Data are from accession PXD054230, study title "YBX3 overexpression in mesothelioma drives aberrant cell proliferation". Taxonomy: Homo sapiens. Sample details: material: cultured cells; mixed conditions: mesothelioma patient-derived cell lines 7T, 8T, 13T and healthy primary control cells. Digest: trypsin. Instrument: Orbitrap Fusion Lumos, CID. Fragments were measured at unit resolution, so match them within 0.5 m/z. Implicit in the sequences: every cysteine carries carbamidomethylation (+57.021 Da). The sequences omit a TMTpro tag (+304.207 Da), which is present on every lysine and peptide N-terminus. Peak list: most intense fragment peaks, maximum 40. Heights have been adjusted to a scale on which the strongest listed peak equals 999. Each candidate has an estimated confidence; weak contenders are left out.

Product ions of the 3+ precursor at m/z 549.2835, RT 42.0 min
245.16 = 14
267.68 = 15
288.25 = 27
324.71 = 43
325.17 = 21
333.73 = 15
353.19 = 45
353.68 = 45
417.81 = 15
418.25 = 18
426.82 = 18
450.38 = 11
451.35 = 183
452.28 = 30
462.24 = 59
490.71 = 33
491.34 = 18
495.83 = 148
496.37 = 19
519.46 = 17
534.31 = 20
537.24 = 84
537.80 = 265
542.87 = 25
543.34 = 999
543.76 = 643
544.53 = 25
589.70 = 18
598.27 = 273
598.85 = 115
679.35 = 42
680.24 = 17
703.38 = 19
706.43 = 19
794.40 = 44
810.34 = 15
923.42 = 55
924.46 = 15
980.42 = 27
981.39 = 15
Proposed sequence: DVCDEGNTK (prob. 0.99)
Modified residues: only the fixed ones; Formula: C55[13C]14H114N14[15N]4O25S; Calculated monoisotopic mass: 1644.8274 Da; Precursor mass error: +0.8 ppm; Backbone bonds with an ion: 5 of 8; Protein match: Vitamin D-binding protein (GC, Q3MHN5); Taxon: Bos taurus; Stretches of unproven order: D1-C3, N7-T8
Assigned peaks: y4-H2O^2+ at 353.19; y1 at 451.35; y1 13C at 452.28; b5^2+ at 462.24; b6^2+ at 490.71; y2-H2O at 534.31; prec-H2O^3+ at 543.34; b8^2+ at 598.27; b3 at 679.35; b3 13C at 680.24; b4 at 794.40; b5 at 923.42; b5 13C at 924.46; b6 at 980.42; b6 13C at 981.39